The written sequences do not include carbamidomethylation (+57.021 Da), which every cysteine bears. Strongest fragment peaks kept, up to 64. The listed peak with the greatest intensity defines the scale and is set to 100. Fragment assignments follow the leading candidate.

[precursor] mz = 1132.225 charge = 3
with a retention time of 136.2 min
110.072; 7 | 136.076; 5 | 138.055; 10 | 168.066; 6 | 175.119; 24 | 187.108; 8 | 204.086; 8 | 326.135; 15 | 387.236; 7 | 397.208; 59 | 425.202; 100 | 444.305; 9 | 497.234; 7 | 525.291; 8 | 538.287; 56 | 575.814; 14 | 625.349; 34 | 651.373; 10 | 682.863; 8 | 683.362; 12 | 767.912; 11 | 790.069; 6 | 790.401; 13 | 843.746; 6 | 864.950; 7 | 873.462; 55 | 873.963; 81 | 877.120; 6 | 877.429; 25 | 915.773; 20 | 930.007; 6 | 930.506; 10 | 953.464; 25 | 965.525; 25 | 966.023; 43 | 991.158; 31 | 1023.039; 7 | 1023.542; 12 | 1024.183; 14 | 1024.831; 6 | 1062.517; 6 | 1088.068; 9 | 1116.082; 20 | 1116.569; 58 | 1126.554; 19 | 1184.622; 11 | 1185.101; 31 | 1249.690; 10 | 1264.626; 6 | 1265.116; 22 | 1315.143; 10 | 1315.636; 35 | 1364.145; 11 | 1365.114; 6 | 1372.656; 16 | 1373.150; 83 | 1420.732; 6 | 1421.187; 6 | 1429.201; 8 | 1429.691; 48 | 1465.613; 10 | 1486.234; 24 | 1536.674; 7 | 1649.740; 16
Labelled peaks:
- y1 +R, 175.119
- y3 +LR, 444.305
- y6²⁺ +VTE, 387.236
- y8²⁺ +FE, 525.291
- y9²⁺ +T, 575.814
- y10 +V, 1249.690
- y10²⁺, 625.349
- y11²⁺ +D, 682.863
- y13²⁺ +GL, 767.912
- y15²⁺ +PN, 873.462
- y16²⁺ +L, 930.007
- y17²⁺ +A, 965.525
- y18²⁺ +D, 1023.039
- y20²⁺ +GE, 1116.082
- y22²⁺ +CH, 1264.626
- y23²⁺ +T, 1315.143
- y24²⁺ +D, 1372.656
- y25²⁺ +I, 1429.201
- b3 +(pyro)-QVD, 326.135
- b4 +V, 425.202
- b5 +L, 538.287
- b6 +I, 651.373
- b13, 1465.613
- b14 +A, 1536.674
- b15 +L, 1649.740
- y15-NH3²⁺, 864.950
- y24-NH3²⁺, 1364.145
- a4, 397.208
- prec-NH3³⁺, 1126.554
- PNGLD internal, 497.234
- imm. H, 110.072
- y11²⁺ M+1, 683.362
- y15²⁺ M+1, 873.963
- y16²⁺ M+1, 930.506
- y17²⁺ M+1, 966.023
- y18²⁺ M+1, 1023.542
Shortlist:
#1 (pyro)-QVDVLIDTCHGEDALPNGLDVTFEVTELRR, probability 99%
Mods: cyclisation to pyroglutamate on the N-terminus | Elemental formula: C146H232N40O51S | Explained intensity: 59% | Cleavages seen: 19 of 29 | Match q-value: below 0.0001 | From protein: Sorting and assembly machinery component 50 homolog (Samm50, Q8BGH2) | Measured neutral mass: 3393.653 Da | Residues the ladder does not order: Q1-D3, C9-H10, G11-E12, P16-N17, G18-L19, F23-E24, V25-E27, L28-R29

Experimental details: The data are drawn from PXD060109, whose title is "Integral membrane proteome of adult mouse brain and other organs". Organism of origin: Mus musculus. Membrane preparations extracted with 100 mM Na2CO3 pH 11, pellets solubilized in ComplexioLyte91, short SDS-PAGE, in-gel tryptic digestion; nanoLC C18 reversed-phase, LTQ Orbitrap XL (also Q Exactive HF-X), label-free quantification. Sample details: genotype: wild type; material: spleen; extract: integral membrane fraction (carbonate-extracted); time: adult. Digestion enzyme: trypsin.